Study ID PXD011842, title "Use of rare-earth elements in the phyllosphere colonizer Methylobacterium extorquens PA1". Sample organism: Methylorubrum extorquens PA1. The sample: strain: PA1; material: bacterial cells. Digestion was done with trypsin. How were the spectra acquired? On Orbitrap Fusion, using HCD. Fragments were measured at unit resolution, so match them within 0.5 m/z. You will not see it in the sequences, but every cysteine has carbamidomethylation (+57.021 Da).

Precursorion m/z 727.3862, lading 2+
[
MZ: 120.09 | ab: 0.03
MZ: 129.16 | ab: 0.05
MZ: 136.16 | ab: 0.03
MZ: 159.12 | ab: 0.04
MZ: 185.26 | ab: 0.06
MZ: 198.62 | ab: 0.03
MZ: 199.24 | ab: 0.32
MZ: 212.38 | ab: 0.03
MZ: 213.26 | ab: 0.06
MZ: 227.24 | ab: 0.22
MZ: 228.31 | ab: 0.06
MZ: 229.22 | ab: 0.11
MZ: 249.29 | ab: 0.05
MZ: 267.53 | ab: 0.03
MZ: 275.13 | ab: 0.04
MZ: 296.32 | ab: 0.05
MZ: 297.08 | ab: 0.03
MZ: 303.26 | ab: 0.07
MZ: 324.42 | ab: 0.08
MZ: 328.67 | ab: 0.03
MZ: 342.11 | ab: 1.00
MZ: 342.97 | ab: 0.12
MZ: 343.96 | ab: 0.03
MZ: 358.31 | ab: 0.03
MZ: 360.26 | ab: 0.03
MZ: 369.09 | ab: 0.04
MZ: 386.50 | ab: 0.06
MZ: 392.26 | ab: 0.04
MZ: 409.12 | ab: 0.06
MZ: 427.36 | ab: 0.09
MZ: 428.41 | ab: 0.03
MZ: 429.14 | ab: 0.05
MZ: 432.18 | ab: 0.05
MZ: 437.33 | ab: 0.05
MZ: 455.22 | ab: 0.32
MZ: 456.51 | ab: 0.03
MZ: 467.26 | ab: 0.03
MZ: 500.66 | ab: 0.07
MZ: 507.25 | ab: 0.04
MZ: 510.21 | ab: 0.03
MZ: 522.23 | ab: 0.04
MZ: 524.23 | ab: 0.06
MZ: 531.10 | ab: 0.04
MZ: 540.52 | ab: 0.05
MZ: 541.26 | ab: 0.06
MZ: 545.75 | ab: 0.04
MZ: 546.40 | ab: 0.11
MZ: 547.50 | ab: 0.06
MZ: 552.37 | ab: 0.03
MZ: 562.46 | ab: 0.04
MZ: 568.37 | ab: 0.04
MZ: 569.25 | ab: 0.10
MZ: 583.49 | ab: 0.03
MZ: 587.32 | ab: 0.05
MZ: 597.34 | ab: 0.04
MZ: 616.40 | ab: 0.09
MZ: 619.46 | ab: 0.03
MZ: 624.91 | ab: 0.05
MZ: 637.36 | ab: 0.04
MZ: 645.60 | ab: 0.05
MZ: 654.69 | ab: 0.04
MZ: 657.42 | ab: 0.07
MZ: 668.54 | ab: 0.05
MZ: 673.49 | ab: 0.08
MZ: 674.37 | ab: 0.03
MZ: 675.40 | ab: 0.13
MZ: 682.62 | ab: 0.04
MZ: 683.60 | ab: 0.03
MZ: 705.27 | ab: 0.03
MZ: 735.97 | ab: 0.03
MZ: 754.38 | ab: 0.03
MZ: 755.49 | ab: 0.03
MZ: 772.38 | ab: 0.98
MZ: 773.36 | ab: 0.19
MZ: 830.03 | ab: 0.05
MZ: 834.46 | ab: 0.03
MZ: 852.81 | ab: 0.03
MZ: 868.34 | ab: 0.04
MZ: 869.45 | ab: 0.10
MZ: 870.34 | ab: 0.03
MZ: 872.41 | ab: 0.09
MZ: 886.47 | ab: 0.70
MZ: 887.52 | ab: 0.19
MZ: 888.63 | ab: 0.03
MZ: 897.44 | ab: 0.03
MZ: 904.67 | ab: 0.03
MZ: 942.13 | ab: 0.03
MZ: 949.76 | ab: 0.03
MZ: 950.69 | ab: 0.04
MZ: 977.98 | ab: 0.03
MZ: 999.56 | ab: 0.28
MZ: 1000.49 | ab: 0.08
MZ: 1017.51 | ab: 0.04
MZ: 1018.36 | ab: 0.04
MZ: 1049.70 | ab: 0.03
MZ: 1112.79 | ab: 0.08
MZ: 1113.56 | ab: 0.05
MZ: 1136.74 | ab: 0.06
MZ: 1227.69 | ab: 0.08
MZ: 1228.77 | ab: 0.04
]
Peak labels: {"y3 +AGR": 303.26, "y5 +NE": 546.40, "y6 +E": 675.40, "y7 +P": 772.38, "y8 +N": 886.47, "y9 +L": 999.56, "y11 +DL": 1227.69, "b2 +LI": 227.24, "b3 +D": 342.11, "b4 +L": 455.22, "b5 +L": 568.37, "b6 +N": 682.62, "y6-H2O": 657.42, "y7-H2O": 754.38, "y8-NH3": 869.45, "b4-H2O": 437.33, "a2": 199.24, "a4": 427.36, "a5": 540.52, "y7 isotope": 773.36, "y8-NH3 isotope": 870.34, "y8 isotope": 887.52, "y9 isotope": 1000.49, "y11 isotope": 1228.77}
Sequences that fit:
* LIDLLNPENEAGR, probability 99%
Cleavages seen: 8 of 12 | Observed mass: 1452.758 Da